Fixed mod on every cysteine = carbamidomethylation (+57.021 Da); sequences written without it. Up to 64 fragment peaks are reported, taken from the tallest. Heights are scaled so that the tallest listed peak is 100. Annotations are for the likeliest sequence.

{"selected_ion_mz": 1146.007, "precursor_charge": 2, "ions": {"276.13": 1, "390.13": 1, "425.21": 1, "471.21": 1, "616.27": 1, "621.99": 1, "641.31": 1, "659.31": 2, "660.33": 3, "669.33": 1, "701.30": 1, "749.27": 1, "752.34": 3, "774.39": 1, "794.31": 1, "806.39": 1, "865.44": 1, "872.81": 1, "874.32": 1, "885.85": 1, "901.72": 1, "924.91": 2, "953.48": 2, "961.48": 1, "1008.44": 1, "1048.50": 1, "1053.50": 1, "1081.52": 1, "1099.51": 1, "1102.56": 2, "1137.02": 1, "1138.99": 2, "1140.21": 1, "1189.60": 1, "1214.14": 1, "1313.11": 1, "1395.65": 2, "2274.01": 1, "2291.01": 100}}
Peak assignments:
  425.21 y3 +YSR
  659.31 y5 +PH
  806.39 y6 +F
  953.48 y7 +F
  1081.52 y8 +Q
  794.31 b6
  641.31 y5-H2O
  924.91 b15-H2O(2+)
Best candidate: FEMEEQSPMTQFFPHYSR, probability 90%
Chemical formula: C103H143N25O31S2
Calculated monoisotopic mass: 2289.9823 Da
Share of listed intensity explained: 8%
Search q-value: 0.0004
Protein: Insulin-like peptide INSL6 (Insl6, Q9QY05)
Organism: Mus musculus
Neutral mass: 2289.999 Da
Residues the ladder does not order: F1-Q6, S7-T10, P14-H15, Y16-R18

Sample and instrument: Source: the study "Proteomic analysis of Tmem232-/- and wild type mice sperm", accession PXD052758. The sample was obtained from Mus musculus. Sample details: material: sperm from caudal epididymis; time: 8 weeks old; multiplexed genotypes: Tmem232 knockout and wild type. For digestion, trypsin was used. MS/MS acquired on timsTOF Pro. Processing: isotope clusters collapsed and converted to charge 1; other peaks left as measured.